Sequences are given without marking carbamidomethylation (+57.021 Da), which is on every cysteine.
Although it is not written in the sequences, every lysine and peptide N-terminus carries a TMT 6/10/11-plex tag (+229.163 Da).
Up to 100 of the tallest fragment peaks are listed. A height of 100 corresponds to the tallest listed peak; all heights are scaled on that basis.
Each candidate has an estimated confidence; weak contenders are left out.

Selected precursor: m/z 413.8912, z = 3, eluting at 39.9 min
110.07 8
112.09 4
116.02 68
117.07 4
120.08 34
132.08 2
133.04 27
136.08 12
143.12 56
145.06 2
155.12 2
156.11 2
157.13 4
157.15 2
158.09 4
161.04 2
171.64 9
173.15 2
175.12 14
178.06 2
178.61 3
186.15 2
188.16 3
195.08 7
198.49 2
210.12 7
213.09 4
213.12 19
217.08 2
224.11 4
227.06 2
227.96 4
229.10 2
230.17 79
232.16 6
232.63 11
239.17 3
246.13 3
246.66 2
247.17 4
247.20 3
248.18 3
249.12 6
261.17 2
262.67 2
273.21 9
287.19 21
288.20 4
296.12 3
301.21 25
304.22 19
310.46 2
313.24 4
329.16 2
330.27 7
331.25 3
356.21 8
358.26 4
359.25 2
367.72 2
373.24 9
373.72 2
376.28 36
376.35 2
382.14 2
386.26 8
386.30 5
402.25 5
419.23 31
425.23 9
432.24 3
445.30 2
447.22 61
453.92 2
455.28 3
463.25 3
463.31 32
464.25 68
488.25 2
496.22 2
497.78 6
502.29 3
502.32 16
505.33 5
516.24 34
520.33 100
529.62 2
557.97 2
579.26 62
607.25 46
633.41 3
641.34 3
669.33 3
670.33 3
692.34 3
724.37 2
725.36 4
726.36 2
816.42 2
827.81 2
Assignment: GCCIGSK
How sure: 0.99
PTMs: only the fixed ones | Calculated mass: 1238.6517 Da | Intensity explained: 46% | Backbone bonds with an ion: 6 of 6
Peak labels:
133.04 immonium C(cam)
230.17 tag ion
232.16 y2^2
287.19 b1
358.26 y1-H2O
359.25 y1-NH3
376.28 y1
419.23 a2
445.30 y2-H2O
447.22 b2
463.31 y2
502.32 y3-H2O
520.33 y3
579.26 a3
607.25 b3
633.41 y4

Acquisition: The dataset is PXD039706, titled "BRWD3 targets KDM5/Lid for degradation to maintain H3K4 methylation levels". organism=Drosophila melanogaster. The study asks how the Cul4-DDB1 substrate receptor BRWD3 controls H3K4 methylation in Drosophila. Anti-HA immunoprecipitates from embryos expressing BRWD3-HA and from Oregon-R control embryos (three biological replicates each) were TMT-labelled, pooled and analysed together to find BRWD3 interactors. The sample: material: embryos; time: 18-24 h after egg laying; extract: anti-HA immunoprecipitation; mixed conditions: BRWD3-HA IP and Oregon-R control IP, 3 replicates each. Peptides were produced with trypsin as the protease. Run on Orbitrap Fusion, fragmented with HCD.